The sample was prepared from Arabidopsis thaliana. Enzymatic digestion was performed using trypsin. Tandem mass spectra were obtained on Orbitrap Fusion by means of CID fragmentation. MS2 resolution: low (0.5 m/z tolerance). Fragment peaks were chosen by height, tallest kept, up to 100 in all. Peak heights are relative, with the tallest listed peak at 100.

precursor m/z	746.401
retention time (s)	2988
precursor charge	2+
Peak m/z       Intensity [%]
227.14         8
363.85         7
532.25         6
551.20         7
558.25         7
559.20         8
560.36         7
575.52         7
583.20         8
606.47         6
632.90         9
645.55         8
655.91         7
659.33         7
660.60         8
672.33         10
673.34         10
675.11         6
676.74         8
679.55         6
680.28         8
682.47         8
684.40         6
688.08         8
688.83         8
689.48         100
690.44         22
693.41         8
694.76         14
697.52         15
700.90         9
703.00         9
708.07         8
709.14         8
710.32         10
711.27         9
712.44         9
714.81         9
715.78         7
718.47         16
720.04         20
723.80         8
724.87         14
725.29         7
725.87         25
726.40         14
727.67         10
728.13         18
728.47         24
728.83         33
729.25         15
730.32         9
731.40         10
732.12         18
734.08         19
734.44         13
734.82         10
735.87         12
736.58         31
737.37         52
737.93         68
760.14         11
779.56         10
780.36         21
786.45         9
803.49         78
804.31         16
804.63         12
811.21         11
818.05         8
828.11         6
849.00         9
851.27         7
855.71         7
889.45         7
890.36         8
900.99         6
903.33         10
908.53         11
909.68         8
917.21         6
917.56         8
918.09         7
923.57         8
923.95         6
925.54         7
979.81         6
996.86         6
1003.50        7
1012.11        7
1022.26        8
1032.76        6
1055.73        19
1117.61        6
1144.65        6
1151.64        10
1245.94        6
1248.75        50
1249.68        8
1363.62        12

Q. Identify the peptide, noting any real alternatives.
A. SRPSFLDSLNISR (0.99)

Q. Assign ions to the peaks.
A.
689.48  y6
917.56  y8
1151.64  y10
1248.75  y11
703.00  y12²⁺
575.52  b5
803.49  b7
890.36  b8
1003.50  b9
1117.61  b10
227.14  b2-NH3
558.25  b5-NH3
786.45  b7-NH3 or y7-H2O
737.37  prec-H2O²⁺
690.44  y6 isotope
1249.68  y11 isotope

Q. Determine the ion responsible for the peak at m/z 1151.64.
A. The peak at m/z 1151.64 is y10: the last 10 residues (SFLDSLNISR), charge 1+.

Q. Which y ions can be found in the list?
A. y6, y8, y10, y11 and y12.

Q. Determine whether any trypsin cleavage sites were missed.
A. There are none.

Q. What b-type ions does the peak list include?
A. b5, b7, b8, b9 and b10.